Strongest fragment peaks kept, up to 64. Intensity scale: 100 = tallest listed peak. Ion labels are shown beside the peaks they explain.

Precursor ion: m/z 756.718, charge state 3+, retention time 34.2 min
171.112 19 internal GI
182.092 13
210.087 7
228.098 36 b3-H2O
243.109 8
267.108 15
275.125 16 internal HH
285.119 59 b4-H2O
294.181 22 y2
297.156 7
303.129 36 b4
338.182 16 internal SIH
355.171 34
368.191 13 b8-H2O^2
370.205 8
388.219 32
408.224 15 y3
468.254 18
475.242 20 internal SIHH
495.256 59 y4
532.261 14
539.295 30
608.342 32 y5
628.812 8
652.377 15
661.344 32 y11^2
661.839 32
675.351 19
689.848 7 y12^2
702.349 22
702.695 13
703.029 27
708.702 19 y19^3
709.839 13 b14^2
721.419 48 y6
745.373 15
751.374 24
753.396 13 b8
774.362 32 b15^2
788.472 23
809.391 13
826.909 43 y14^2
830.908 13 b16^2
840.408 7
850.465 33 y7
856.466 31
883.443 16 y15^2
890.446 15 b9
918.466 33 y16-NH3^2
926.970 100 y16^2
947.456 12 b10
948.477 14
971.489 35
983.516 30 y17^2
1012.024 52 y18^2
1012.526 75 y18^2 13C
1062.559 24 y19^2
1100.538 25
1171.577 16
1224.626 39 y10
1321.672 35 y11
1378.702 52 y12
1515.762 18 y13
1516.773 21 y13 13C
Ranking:
- GSTGISIHHGPPNYELISNFK (prob. 99%)
Modifications: none; Formula: C102H154N28O31; Calculated mass: 2267.1335 Da; Matched intensity: 68%; Bonds covered: 16 of 20; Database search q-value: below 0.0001; Species: Nezara viridula; Precursor neutral mass: 2267.132 Da

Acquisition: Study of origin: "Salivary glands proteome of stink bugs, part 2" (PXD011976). The sample comes from Nezara viridula. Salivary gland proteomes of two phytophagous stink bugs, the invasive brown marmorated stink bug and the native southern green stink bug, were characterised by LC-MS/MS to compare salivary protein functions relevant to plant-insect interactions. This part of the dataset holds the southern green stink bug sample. Conditions of this sample: material: salivary glands; sex and stage: mature female; extract: soluble protein extract, trypsin digest. Peptides were produced with trypsin as the protease. Measured on Q Exactive Plus.